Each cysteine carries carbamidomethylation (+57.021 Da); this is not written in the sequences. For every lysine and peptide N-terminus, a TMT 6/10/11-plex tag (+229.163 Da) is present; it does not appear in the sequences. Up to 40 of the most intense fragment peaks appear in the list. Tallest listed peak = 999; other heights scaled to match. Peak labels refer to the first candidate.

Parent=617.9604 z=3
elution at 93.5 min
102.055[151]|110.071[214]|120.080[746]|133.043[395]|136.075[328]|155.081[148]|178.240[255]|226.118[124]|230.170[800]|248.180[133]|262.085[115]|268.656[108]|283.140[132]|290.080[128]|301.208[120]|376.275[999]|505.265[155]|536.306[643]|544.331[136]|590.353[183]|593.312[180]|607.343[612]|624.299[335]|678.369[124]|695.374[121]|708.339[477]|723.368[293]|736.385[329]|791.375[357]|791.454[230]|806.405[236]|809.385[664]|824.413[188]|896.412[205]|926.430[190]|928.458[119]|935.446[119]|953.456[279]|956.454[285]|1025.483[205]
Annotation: 376.275 y(1), 536.306 y(2), 268.656 y(2)^2, 607.343 y(3), 736.385 y(4), 896.412 y(5), 593.312 b(3), 708.339 b(4), 809.385 b(5), 956.454 b(6), 791.375 b(5)-H2O, 928.458 a(6), 926.430 p^2, 262.085 internal-CE-CO, 290.080 internal-CE, 102.055 Imm-E, 120.080 Imm-F, 133.043 Imm-C(cam), 230.170 whole tag
Top hit: FTDDTFCEACK
P(correct): 99%
Molecular formula: C74[13C]8H124N16[15N]2O26S2
Calculated monoisotopic mass: 1850.8585 Da
Matched intensity: 65%
Source protein: small monomeric GTPase (RAB12, A0ABI7WED7)
Location: 157-167
Residues the ladder does not order: F1-D3

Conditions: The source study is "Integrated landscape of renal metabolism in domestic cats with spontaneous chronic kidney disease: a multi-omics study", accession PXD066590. The sample is from Felis catus. Conditions of this sample: material: kidney cortex. Proteolysis: trypsin. What were the spectra measured on? Orbitrap Fusion Lumos.